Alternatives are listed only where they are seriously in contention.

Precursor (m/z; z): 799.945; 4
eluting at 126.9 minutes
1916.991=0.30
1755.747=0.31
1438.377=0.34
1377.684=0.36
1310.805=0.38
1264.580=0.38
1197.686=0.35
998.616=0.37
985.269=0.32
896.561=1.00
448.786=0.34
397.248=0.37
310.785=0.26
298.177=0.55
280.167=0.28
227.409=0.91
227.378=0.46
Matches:
1. VGMTQIFTEAGELIPVTVIEATPNVVLQVK [tentative, 60%]
Neutral mass: 3195.751 Da
Fragment annotation: y8 896.56 | y8++ 448.79 | y11 1197.69 | b12 1264.58 | b13 1377.68 | internal PVT-H2O 280.17 | internal PVT 298.18 | internal PVTV 397.25

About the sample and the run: This one is from Streptococcus pneumoniae D39. Conditions of this sample: strain: D39; material: cell lysate; medium: C+Y medium; time: exponential phase (OD600 0.2); extract: GFP-Trap pull-down. The digesting enzyme was trypsin. MS used: Orbitrap Exploris 480.